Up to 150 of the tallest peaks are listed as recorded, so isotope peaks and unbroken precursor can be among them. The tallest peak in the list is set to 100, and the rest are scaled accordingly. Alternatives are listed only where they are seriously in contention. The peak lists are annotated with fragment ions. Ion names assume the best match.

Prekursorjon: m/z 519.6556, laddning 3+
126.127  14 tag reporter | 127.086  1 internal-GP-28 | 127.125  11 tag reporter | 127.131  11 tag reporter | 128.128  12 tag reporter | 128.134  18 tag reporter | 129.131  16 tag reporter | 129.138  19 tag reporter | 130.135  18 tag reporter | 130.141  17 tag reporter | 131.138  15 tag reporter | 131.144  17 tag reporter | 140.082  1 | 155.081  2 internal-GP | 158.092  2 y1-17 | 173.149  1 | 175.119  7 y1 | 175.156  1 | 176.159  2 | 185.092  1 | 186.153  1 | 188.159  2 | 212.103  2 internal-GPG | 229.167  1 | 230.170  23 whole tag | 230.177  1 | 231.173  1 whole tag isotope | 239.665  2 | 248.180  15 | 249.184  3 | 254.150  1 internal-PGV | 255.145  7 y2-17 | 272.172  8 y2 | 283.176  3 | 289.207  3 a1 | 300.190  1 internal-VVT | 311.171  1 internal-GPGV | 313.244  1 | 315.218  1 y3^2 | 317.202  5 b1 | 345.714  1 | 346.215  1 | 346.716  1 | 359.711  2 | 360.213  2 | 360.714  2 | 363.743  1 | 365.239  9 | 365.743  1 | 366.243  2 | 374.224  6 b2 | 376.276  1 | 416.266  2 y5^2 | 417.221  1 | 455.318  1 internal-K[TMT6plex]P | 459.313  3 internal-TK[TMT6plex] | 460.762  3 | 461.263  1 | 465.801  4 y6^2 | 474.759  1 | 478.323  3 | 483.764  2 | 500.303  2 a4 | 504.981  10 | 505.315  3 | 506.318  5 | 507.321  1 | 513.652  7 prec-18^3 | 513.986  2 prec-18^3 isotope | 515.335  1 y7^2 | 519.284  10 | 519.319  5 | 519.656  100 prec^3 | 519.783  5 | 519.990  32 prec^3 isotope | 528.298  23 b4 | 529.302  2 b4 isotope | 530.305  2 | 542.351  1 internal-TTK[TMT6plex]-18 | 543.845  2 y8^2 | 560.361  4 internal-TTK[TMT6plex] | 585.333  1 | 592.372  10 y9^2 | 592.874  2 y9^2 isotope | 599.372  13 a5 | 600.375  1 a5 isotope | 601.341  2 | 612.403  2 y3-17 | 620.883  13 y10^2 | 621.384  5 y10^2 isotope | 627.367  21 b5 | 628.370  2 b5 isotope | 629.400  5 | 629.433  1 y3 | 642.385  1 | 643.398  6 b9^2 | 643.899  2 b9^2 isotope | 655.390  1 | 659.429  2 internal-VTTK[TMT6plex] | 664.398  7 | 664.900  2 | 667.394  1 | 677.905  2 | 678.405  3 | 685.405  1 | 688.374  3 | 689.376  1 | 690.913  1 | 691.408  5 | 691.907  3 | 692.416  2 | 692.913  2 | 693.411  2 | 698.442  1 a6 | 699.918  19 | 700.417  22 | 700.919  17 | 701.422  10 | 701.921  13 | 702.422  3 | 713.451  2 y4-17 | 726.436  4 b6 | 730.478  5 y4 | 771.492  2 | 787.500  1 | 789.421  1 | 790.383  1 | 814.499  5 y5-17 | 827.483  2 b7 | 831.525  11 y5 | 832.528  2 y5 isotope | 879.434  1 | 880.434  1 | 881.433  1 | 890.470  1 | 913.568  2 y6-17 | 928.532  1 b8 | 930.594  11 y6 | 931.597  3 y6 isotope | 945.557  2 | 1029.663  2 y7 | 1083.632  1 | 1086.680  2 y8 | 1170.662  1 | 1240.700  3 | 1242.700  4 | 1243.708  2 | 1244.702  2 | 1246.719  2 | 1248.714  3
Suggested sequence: [TMT6plex]-SGPGVVTTK[TMT6plex]PR
Match confidence: 0.99
Modifications: a TMT 6/10/11-plex tag on the N-terminus and a TMT 6/10/11-plex tag on K9
Calculated monoisotopic mass: 1555.9452 Da
Precursor error: -0.1 ppm
Share of listed intensity explained: 67%
Backbone bonds with an ion: 10 of 10
Taxon: Rattus norvegicus

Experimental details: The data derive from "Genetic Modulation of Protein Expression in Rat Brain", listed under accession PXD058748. The sample was sourced from Rattus norvegicus. Sample details: material: whole brain. Peptides were produced with trypsin as the protease. The spectra come from Orbitrap Fusion, and fragmentation was by HCD.